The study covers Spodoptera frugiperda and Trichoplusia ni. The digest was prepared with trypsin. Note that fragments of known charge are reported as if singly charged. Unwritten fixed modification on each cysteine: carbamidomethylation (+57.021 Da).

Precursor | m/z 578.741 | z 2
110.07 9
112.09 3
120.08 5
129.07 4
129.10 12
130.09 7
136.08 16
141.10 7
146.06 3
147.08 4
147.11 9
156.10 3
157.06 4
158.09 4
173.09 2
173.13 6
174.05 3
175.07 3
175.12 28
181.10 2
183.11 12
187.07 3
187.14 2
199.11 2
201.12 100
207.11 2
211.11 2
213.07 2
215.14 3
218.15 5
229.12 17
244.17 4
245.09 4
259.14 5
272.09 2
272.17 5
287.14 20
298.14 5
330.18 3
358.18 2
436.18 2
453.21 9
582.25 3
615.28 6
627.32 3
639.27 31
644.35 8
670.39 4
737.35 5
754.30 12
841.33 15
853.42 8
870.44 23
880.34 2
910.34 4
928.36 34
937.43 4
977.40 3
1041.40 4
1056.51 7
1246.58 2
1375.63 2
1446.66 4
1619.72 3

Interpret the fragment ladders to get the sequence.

The 2+ precursor at m/z 578.741 corresponds to a neutral mass of 1155.467 Da.

y ions: C-terminus first, starting mass water plus a proton (19.018):
y1 175.12: +156.10 = R
y3 453.21: +278.09 = tentatively D + Y, or F + M, or M + M(+15.99), order unknown
y4 582.25: +129.04 = E
y5 639.27: +57.02 = G
y6 754.30: +115.03 = D
y7 841.33: +87.03 = S
y8 928.36: +87.03 = S
Beyond the last y ion, up to the whole peptide (MH+): 228.11 = tentatively D + L/I, or E + V, order unknown

The steps fix {228.11}SSDGE{278.09}R, where a mass stands for residues that they leave open.

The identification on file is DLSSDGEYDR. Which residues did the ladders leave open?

228.11: DL, 228.111 by calculation
278.09: YD, 278.090 by calculation
Peptide mass: 1155.468 Da (calculated).

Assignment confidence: 0.99
Fragment assignments: 112.09 = Imm-R-NH3, 136.08 = Imm-Y, 147.08 = internal-SS-CO, 157.06 = internal-SS-H2O, 158.09 = y(1)-NH3, 175.07 = internal-SS, 175.12 = y(1), 187.07 = internal-GE, 201.12 = a(2), 211.11 = b(2)-H2O, 229.12 = b(2), 298.14 = b(3)-H2O, 436.18 = y(3)-NH3, 453.21 = y(3), 582.25 = y(4), 639.27 = y(5), 754.30 = y(6), 841.33 = y(7), 928.36 = y(8)